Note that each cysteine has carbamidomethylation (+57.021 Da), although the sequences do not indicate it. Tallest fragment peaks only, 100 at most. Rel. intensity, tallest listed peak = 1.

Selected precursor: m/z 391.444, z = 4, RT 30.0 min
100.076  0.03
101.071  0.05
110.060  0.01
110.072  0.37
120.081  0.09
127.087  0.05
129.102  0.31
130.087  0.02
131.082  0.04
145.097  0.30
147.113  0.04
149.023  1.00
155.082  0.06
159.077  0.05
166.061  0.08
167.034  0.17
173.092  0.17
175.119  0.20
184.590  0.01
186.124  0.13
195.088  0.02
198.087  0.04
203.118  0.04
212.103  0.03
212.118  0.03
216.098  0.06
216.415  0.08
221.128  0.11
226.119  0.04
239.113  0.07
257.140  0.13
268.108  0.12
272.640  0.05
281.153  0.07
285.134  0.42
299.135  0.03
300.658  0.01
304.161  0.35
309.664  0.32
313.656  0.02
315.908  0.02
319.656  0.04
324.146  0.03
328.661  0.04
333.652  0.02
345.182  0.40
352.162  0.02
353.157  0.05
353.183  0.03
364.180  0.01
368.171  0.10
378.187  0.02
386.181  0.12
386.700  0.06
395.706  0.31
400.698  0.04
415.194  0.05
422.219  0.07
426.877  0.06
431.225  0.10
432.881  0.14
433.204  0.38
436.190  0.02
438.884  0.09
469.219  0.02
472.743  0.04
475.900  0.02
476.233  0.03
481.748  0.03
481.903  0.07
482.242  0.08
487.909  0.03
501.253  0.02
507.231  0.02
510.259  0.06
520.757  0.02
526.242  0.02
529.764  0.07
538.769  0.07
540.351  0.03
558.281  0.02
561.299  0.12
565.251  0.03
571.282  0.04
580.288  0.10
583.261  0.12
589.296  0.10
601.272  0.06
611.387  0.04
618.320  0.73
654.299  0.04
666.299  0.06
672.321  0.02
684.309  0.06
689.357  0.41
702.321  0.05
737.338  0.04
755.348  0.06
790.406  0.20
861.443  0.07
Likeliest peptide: TFHTGGTATAGKEER
Estimated probability: 99%
Modifications: none
Elemental formula: C65H103N21O24
Calculated mass: 1561.7485 Da
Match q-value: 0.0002
Neutral mass: 1561.747 Da
Residues whose order the peaks leave open: none
Identified fragments: 618.320 -> y5; 285.134 -> int. FH; 689.357 -> y6; 345.182 -> y6²⁺; 433.204 -> y3; 110.072 -> imm H; 304.161 -> y2; 309.664 -> y5²⁺; 395.706 -> y7²⁺; 145.097 -> int. TA-CO; 175.119 -> y1; 790.406 -> y7; 173.092 -> int. TA; 186.124 -> int. GK; 257.140 -> int. FH-CO; 386.181 -> b3; 583.261 -> b6-H2O; 561.299 -> y4; 221.128 -> a2; 580.288 -> y12-H2O²⁺; 368.171 -> b3-H2O; 589.296 -> y12²⁺; 431.225 -> y8²⁺; 120.081 -> imm F; 438.884 -> y13³⁺; 861.443 -> y8; 281.153 -> y4²⁺; 422.219 -> y8-H2O²⁺; 538.769 -> y11²⁺; 239.113 -> int. HT; 529.764 -> y11-H2O²⁺; 601.272 -> b6; 755.348 -> b8-H2O; 216.098 -> int. TGG; 155.082 -> int. TA-H2O; 386.700 -> y7-H2O²⁺; 510.259 -> y10²⁺; 684.309 -> b7-H2O; 702.321 -> b7; 415.194 -> y3-H2O; 272.640 -> y4-NH3²⁺; 159.077 -> int. TG; 353.157 -> int. HTGG; 198.087 -> int. TGG-H2O; 472.743 -> y9-H2O²⁺; 131.082 -> int. TG-CO; 487.909 -> y14³⁺; 481.748 -> y9²⁺; 501.253 -> y10-H2O²⁺; 469.219 -> b4-H2O; 526.242 -> b5-H2O; 184.590 -> b3-H2O²⁺; 300.658 -> y5-H2O²⁺

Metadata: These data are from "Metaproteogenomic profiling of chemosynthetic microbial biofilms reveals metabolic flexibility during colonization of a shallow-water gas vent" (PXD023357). Recorded for this sample: organism: microbial mat metagenome (Epsilon- and Gammaproteobacteria); material: filamentous microbial biofilm; setting: shallow-water marine gas vent, about 3 m depth; extract: total protein, Laemmli buffer and urea, in-gel trypsin digest; method: label-free nanoLC-MS/MS, C18, Q Exactive HF, data-dependent acquisition. Digestion enzyme: trypsin.